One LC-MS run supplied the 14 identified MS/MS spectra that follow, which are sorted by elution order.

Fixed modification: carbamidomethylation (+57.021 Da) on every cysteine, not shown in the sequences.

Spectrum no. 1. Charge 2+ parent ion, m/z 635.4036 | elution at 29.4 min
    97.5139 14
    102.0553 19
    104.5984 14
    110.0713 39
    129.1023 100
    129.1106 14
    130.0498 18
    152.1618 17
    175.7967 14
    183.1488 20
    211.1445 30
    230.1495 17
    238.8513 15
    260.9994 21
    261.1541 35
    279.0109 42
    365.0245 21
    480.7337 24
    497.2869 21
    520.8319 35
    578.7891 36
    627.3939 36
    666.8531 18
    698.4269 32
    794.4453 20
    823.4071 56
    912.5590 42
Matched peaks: 230.1495 (b2); 520.8319 (y9²⁺); 627.3939 (y5); 698.4269 (y6); 912.5590 (y8)
Peptide: TKKTLAKPNIR
Estimated confidence: 90%
Close rivals: none

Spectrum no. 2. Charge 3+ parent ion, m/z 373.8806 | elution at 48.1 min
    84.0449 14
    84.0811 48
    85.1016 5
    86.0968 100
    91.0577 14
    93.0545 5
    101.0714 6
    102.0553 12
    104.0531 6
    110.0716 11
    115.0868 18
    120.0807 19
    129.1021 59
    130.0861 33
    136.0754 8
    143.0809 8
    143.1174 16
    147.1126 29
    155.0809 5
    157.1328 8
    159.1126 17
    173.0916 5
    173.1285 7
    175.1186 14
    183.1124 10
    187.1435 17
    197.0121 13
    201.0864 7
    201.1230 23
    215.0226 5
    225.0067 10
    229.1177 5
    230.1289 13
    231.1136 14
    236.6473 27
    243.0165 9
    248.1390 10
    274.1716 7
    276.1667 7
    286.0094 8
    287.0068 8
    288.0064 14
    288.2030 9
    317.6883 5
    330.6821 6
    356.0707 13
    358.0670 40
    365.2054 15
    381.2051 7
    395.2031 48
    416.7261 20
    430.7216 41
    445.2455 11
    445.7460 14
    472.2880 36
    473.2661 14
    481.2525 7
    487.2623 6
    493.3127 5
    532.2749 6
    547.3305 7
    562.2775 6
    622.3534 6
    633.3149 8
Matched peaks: 84.0449 (Imm-E-H2O); 84.0811 (Imm-K-NH3); 86.0968 (Imm-L/I); 102.0553 (Imm-E); 120.0807 (Imm-F); 129.1021 (y1-H2O); 130.0861 (y1-NH3); 147.1126 (y1); 330.6821 (b5²⁺); 395.2031 (b6²⁺); 430.7216 (b7²⁺); 487.2623 (b8²⁺)
Peptide: RREAFEAIK
Estimated confidence: 95%
Close rivals: none

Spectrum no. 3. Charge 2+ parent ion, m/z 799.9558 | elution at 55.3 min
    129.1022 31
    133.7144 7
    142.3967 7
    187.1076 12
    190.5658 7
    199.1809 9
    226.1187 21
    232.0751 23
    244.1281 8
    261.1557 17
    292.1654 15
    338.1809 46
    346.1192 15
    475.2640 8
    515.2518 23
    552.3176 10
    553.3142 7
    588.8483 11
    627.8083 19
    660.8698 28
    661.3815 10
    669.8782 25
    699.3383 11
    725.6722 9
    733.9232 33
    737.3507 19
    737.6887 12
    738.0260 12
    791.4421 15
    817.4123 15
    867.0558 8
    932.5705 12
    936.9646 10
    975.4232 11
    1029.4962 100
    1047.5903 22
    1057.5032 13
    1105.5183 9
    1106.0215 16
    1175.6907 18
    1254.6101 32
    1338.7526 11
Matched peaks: 199.1809 (a2); 244.1281 (y2-NH3); 261.1557 (y2); 292.1654 (int KY); 515.2518 (y8-NH3²⁺); 552.3176 (y4); 660.8698 (b11-H2O²⁺); 669.8782 (b11²⁺); 733.9232 (b12²⁺); 791.4421 (precursor-NH3²⁺); 932.5705 (b8); 1029.4962 (y8-NH3); 1047.5903 (b9); 1175.6907 (b10); 1338.7526 (b11)
Peptide: LIVAREHIDKYKN
Estimated confidence: 90%
Close rivals: none

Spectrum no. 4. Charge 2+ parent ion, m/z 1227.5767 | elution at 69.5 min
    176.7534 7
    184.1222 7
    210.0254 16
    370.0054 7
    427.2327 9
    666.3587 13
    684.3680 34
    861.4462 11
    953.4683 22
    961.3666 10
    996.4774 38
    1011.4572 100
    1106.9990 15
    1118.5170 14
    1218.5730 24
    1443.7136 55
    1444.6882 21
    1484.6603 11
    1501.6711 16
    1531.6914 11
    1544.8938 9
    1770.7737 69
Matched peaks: 427.2327 (b4); 666.3587 (b6-H2O); 684.3680 (b6); 953.4683 (b9); 1011.4572 (y10); 1106.9990 (y22²⁺); 1118.5170 (b22²⁺); 1218.5730 (precursor-H2O²⁺); 1443.7136 (b14); 1484.6603 (y15-NH3); 1501.6711 (y15); 1770.7737 (y18)
Peptide: LQGQKEPGDQGPAHPPGADMSHSL
Estimated confidence: 90%
Close rivals: none

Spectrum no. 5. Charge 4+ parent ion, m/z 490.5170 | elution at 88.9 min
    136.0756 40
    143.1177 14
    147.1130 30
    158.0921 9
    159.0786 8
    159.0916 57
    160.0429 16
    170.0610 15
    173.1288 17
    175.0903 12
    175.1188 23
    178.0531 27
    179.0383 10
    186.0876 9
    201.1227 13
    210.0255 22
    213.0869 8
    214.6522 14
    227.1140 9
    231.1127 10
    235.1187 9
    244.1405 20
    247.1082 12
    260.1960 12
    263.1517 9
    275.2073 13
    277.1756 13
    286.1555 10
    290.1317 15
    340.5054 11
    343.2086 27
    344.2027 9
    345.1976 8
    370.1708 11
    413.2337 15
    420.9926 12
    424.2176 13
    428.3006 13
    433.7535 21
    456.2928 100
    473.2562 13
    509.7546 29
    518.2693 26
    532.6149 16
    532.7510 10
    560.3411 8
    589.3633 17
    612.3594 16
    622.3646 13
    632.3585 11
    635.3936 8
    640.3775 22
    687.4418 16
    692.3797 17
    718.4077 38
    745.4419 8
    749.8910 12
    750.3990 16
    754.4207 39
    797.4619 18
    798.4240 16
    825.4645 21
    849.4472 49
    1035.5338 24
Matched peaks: 147.1130 (y1); 158.0921 (int NA-CO); 159.0916 (Imm-W); 186.0876 (int NA); 227.1140 (b2-NH3); 244.1405 (b2); 260.1960 (y2); 277.1756 (b5²⁺); 286.1555 (int VW); 343.2086 (b3); 370.1708 (int PSNA); 413.2337 (b8²⁺); 428.3006 (a4); 456.2928 (b4); 509.7546 (y8-NH3²⁺); 518.2693 (y8²⁺); 589.3633 (y5); 622.3646 (b6-H2O); 640.3775 (b6); 718.4077 (y6); 754.4207 (b7); 797.4619 (a8); 825.4645 (b8); 849.4472 (y7); 1035.5338 (y8)
Peptide: SRVLPSNAVWMENSKLK
Estimated confidence: 99%
Close rivals: none

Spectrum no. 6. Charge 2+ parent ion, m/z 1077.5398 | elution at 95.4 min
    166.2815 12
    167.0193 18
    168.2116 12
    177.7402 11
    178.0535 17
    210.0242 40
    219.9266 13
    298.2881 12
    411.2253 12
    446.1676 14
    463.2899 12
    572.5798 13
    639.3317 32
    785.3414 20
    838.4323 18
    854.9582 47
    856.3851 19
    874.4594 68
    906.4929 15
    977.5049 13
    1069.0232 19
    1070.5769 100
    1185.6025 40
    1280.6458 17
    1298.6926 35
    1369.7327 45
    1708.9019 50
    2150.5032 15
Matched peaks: 411.2253 (int APEL); 446.1676 (b5); 463.2899 (y4); 639.3317 (int PELALD); 785.3414 (b8); 854.9582 (y16²⁺); 856.3851 (b9); 874.4594 (y8); 1069.0232 (precursor-NH3²⁺); 1070.5769 (y10); 1185.6025 (y11); 1298.6926 (y12); 1369.7327 (y13); 1708.9019 (y16)
Peptide: MGGEAPELALDPVPQDASTKK
Estimated confidence: 90%
Close rivals: none

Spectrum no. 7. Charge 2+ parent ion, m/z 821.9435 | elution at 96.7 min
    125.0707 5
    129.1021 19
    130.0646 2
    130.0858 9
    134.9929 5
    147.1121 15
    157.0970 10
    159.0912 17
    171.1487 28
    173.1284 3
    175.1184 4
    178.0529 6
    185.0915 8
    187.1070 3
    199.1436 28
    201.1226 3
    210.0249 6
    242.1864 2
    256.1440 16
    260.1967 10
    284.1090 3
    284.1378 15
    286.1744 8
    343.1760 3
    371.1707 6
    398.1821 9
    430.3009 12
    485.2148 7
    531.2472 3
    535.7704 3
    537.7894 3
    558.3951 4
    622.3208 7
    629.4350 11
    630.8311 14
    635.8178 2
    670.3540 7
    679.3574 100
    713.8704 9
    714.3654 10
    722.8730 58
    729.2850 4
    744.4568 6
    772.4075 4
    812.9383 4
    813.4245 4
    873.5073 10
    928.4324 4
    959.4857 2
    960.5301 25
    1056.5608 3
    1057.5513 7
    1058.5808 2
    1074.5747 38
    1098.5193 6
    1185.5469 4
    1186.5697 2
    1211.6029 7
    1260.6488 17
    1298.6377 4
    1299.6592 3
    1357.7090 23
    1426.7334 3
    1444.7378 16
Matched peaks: 129.1021 (y1-H2O); 130.0858 (y1-NH3); 147.1121 (y1); 157.0970 (int SP-CO); 159.0912 (Imm-W); 171.1487 (a2); 185.0915 (int SP); 187.1070 (int VS); 199.1436 (b2); 242.1864 (y2-H2O); 256.1440 (int PW-CO); 260.1967 (y2); 284.1378 (int PW); 286.1744 (b3); 371.1707 (int SPW); 398.1821 (int PWN); 430.3009 (y4); 485.2148 (int SPWN); 537.7894 (y10²⁺); 558.3951 (y5); 622.3208 (y11-NH3²⁺); 629.4350 (y6); 630.8311 (y11²⁺); 670.3540 (y12-H2O²⁺); 679.3574 (y12²⁺); 713.8704 (y13-H2O²⁺); 714.3654 (y13-NH3²⁺); 722.8730 (y13²⁺); 729.2850 (int PWNSED); 744.4568 (y7); 772.4075 (y14²⁺); 812.9383 (precursor-H2O²⁺); 813.4245 (precursor-NH3²⁺); 873.5073 (y8); 960.5301 (y9); 1056.5608 (y10-H2O); 1057.5513 (y10-NH3); 1074.5747 (y10); 1260.6488 (y11); 1357.7090 (y12); 1426.7334 (y13-H2O); 1444.7378 (y13)
Peptide: VVSPWNSEDAKGLIK
Estimated confidence: 99%
Close rivals: none

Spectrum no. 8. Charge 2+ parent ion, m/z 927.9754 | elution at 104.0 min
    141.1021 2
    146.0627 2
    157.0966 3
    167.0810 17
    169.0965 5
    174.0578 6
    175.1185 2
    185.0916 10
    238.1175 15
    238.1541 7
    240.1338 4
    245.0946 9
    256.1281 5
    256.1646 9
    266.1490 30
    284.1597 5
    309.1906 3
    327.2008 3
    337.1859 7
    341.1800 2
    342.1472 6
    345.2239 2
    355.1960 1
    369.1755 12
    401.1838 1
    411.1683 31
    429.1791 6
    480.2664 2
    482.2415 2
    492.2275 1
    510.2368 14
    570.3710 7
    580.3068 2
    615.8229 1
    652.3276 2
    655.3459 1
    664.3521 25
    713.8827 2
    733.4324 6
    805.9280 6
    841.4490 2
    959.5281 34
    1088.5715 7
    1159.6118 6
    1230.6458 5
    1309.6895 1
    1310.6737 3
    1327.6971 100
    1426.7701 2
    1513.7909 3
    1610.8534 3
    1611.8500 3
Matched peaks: 141.1021 (int AP-CO); 146.0627 (a1); 157.0966 (int PS-CO); 167.0810 (int PS-H2O); 169.0965 (int AP); 174.0578 (b1); 175.1185 (y1); 185.0916 (int PS); 238.1175 (int APS-H2O); 240.1338 (int PAA); 245.0946 (b2); 256.1281 (int APS); 266.1490 (int PSV-H2O); 284.1597 (int PSV); 342.1472 (b3); 345.2239 (y3); 355.1960 (int APSV); 369.1755 (int PAAE); 401.1838 (a4); 411.1683 (b4-H2O); 429.1791 (b4); 480.2664 (y8²⁺); 510.2368 (b5-H2O); 570.3710 (y5); 580.3068 (y10²⁺); 615.8229 (y11²⁺); 655.3459 (y12-H2O²⁺); 664.3521 (y12²⁺); 713.8827 (y13²⁺); 733.4324 (y6); 805.9280 (y15²⁺); 841.4490 (y16²⁺); 959.5281 (y8); 1088.5715 (y9); 1159.6118 (y10); 1230.6458 (y11); 1309.6895 (y12-H2O); 1310.6737 (y12-NH3); 1327.6971 (y12); 1426.7701 (y13); 1513.7909 (y14); 1610.8534 (y15); 1611.8500 (y15 iso1)
Peptide: (ac)-MAPSVPAAEPEYPKGIR
Estimated confidence: 99%
Close rivals: none

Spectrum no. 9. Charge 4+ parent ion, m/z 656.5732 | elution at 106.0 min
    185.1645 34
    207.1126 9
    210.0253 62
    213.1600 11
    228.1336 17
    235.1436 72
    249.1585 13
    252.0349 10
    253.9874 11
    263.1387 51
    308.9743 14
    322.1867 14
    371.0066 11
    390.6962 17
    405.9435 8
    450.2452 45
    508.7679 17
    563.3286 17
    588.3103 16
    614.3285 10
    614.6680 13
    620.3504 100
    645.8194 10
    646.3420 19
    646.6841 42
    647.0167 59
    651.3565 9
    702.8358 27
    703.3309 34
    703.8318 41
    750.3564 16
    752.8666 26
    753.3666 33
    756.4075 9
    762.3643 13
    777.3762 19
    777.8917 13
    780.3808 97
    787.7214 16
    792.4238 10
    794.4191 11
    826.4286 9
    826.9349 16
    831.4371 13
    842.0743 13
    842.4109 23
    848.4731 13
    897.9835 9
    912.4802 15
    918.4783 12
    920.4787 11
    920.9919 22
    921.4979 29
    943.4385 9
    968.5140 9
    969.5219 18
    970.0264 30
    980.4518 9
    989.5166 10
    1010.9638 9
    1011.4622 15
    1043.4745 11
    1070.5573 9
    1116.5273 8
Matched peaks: 235.1436 (a2); 263.1387 (b2); 322.1867 (y2); 390.6962 (y6²⁺); 450.2452 (y3); 563.3286 (y4); 620.3504 (y5); 780.3808 (y6); 787.7214 (y20³⁺); 842.0743 (y21³⁺); 842.4109 (y21³⁺ iso1); 943.4385 (y7); 1010.9638 (y17²⁺); 1011.4622 (y17²⁺ iso1)
Peptide: VYINLDKETKTGTCGYCGLQFR
Estimated confidence: 90%
Close rivals: none

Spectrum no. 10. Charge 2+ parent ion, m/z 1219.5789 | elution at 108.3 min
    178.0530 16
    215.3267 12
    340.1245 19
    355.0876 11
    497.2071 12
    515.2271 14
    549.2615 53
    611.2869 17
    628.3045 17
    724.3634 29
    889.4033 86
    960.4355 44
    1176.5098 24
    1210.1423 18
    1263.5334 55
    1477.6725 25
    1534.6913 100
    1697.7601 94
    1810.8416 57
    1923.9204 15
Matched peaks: 340.1245 (b3-NH3); 497.2071 (b5-H2O); 549.2615 (y5); 628.3045 (b6); 724.3634 (b7-NH3); 889.4033 (y8); 960.4355 (y9); 1176.5098 (y11); 1263.5334 (y12); 1477.6725 (y14); 1534.6913 (y15); 1697.7601 (y16); 1810.8416 (y17); 1923.9204 (y18)
Peptide: NNQSALLYGTLSSEAPQDGESTR
Estimated confidence: 90%
Close rivals: none

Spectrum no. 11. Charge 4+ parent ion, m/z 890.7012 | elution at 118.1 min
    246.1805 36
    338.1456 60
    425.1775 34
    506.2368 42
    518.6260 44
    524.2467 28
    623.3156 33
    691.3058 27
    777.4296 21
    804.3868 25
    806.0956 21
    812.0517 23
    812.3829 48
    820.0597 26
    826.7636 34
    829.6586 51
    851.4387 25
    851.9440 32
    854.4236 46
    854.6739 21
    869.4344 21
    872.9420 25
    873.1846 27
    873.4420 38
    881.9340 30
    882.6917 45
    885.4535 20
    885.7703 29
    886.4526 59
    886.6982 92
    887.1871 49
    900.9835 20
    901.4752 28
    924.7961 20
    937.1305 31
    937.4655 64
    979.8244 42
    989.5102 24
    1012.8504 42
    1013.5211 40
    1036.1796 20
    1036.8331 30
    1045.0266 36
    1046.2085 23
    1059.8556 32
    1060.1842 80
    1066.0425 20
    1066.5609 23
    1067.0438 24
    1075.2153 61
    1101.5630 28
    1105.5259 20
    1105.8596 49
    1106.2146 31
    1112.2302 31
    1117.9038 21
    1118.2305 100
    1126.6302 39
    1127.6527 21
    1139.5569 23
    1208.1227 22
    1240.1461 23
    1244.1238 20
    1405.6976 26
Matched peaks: 246.1805 (y2); 338.1456 (b3); 425.1775 (b4); 506.2368 (b5-H2O); 518.6260 (y13³⁺); 524.2467 (b5); 623.3156 (b6); 777.4296 (y13²⁺); 812.0517 (b21³⁺); 812.3829 (b21³⁺ iso1); 826.7636 (y21³⁺); 872.9420 (y30⁴⁺); 886.4526 (precursor-NH3⁴⁺); 886.6982 (precursor-NH3⁴⁺ iso1); 937.1305 (y24³⁺); 937.4655 (y24³⁺ iso1); 979.8244 (y25³⁺); 1012.8504 (y26³⁺); 1036.1796 (b27³⁺); 1059.8556 (b28³⁺); 1060.1842 (b28³⁺ iso1); 1066.0425 (y18²⁺); 1105.5259 (b29³⁺); 1105.8596 (b29³⁺ iso1); 1117.9038 (y29³⁺); 1126.6302 (y10)
Peptide: AHESVVKSEDFSLPAYMDRRDHPLPEVAHVK
Estimated confidence: 90%
Close rivals: none

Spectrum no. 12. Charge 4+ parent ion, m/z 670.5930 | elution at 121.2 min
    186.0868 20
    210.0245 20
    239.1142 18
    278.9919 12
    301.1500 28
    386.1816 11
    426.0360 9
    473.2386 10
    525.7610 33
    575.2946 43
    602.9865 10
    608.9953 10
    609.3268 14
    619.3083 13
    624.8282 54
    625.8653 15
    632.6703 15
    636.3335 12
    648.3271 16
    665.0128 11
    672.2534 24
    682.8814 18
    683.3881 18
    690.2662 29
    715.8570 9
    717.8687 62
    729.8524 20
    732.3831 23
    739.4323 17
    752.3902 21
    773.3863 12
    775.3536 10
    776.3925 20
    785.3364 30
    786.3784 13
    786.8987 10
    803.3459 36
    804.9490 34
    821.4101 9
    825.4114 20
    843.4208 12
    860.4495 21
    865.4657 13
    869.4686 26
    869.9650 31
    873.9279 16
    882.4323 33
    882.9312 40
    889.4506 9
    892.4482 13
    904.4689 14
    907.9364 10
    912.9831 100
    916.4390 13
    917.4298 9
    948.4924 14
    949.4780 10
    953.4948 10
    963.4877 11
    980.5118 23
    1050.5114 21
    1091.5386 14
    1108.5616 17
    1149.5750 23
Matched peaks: 301.1500 (b3); 648.3271 (b12²⁺); 729.8524 (b13²⁺); 752.3902 (y6); 865.4657 (y7); 907.9364 (b16²⁺); 980.5118 (y8); 1091.5386 (y9-NH3); 1108.5616 (y9)
Peptide: KGDPHEMKITSAYLQDIENAYKK
Estimated confidence: 90%
Close rivals: none

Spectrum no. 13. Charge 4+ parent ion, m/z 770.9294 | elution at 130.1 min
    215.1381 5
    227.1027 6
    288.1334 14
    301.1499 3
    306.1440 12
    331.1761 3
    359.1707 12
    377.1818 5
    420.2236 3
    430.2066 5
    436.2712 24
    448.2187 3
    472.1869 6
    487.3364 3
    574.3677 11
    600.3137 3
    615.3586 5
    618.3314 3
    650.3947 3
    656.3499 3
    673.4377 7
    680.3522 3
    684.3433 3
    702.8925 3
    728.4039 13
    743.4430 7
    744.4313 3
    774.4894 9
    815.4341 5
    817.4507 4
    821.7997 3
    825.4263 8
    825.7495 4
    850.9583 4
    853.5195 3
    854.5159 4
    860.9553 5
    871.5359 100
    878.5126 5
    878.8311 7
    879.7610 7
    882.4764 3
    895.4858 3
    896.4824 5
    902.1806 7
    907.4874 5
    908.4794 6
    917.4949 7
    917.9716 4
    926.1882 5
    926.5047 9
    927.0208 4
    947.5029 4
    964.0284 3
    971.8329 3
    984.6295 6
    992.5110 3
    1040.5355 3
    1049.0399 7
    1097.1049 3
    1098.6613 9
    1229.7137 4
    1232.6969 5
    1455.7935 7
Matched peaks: 227.1027 (int PE); 288.1334 (b3-H2O); 301.1499 (int TAAG); 306.1440 (b3); 359.1707 (b4-H2O); 377.1818 (b4); 420.2236 (a5); 430.2066 (b5-H2O); 436.2712 (y8²⁺); 448.2187 (b5); 472.1869 (int PEMN); 487.3364 (y4); 574.3677 (y5); 600.3137 (b7-H2O); 615.3586 (y11²⁺); 618.3314 (b7); 673.4377 (y6); 728.4039 (y13²⁺); 774.4894 (y7); 815.4341 (y15²⁺); 821.7997 (y23³⁺); 850.9583 (y16²⁺); 853.5195 (y8-H2O); 854.5159 (y8-NH3); 871.5359 (y8); 878.5126 (y25³⁺); 902.1806 (y26³⁺); 907.4874 (y17²⁺); 917.4949 (b19-H2O²⁺); 926.5047 (b19²⁺); 964.0284 (y18²⁺); 984.6295 (y9); 1040.5355 (b21-NH3²⁺); 1049.0399 (b21²⁺); 1098.6613 (y10); 1229.7137 (y11); 1455.7935 (y13)
Peptide: GFTAAGILSAHKIIASSPEMNLPTVSALRK
Estimated confidence: 99%
Close rivals: none

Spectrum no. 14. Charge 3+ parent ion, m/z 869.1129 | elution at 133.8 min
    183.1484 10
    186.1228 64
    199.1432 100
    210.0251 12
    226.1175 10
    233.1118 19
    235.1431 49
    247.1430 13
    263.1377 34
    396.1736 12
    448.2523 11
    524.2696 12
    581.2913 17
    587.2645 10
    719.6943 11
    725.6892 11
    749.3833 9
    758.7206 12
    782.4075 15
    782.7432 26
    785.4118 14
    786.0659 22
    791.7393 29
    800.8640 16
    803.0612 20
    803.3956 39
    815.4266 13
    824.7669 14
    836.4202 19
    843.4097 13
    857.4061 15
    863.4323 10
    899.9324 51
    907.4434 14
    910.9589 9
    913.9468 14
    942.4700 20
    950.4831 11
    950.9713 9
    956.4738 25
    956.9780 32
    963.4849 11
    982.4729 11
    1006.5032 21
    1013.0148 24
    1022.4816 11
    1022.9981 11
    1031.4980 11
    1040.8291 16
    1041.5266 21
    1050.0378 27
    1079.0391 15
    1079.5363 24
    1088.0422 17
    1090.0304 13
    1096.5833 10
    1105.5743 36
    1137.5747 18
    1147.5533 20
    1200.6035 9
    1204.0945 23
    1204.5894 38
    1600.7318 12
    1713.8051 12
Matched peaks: 199.1432 (b2); 233.1118 (y2); 396.1736 (y3); 448.2523 (int GKYV); 524.2696 (y4); 581.2913 (y5); 803.0612 (y20³⁺); 803.3956 (y20³⁺ iso1); 863.4323 (precursor-NH3³⁺); 899.9324 (b15²⁺); 910.9589 (y15²⁺); 956.4738 (b16²⁺); 956.9780 (b16²⁺ iso1); 1013.0148 (b17²⁺); 1041.5266 (b18²⁺); 1090.0304 (y18²⁺); 1105.5743 (b19²⁺); 1147.5533 (y19²⁺); 1204.0945 (y20²⁺); 1204.5894 (y20²⁺ iso1)
Peptide: VVLDDKDYFLFRDGDILGKYVD
Estimated confidence: 90%
Close rivals: none

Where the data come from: Species in the dataset: Homo sapiens and Mus musculus. Digestion was done with trypsin. Acquisition instrument: Q Exactive.